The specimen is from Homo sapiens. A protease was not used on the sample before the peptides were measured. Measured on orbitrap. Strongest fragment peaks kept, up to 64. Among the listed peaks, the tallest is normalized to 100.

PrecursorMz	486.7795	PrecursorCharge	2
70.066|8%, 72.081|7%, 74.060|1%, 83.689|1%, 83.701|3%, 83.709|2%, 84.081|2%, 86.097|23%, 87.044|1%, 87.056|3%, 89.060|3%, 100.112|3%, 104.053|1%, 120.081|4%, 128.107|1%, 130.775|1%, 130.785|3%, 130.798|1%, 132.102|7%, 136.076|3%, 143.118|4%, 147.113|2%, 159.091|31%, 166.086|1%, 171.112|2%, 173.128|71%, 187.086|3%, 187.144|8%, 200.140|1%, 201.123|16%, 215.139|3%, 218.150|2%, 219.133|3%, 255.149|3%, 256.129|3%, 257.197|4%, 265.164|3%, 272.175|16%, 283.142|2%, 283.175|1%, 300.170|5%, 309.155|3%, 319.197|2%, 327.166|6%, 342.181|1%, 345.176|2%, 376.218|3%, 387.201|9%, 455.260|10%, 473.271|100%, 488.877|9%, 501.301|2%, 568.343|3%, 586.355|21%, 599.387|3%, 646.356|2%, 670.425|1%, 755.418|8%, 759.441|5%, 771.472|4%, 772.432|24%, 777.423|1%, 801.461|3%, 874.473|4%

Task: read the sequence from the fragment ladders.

The precursor has m/z 486.7795 and charge 2+, which gives a neutral mass of 971.544 Da.

Reading the y ions from the C-terminus, with water plus a proton (19.018) as the start:
y1 147.113: +128.095 = K
y2 218.150: +71.037 = A
y3 319.197: +101.047 = T
y4 376.218: +57.021 = G
y5 473.271: +97.053 = P
y6 586.355: +113.084 = L/I
y7 772.432: +186.077 = W
Difference between MH+ and the last y ion: 200.12 = tentatively L/I + S, or T + V, order unknown

b ladder, starting at 1.007 for a proton, read from the N-terminus:
b2 201.123: +200.116 = tentatively L/I + S, or T + V, order unknown
b3 387.201: +186.078 = W

So far the sequence reads [200.116 Da]WLPGTAK, with masses in place of the unread parts. Each L may be isoleucine.

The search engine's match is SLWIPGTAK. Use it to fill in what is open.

200.116: SL, 200.116 by calculation
Calculated mass 971.544 Da; observed 971.544 Da.

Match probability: 99%
Peak assignments: 70.066 = immonium P, 74.060 = immonium T, 84.081 = immonium K-NH3, 86.097 = immonium L/I, 147.113 = y1+, 159.091 = immonium W, 173.128 = a2+, 200.140 = y2-H2O+, 201.123 = b2+, 218.150 = y2+, 256.129 = PGT internal, 272.175 = LW-CO internal, 300.170 = LW internal, 319.197 = y3+, 327.166 = PGTA internal, 376.218 = y4+, 387.201 = b3+, 455.260 = y5-H2O+, 473.271 = y5+, 568.343 = y6-H2O+, 586.355 = y6+, 772.432 = y7+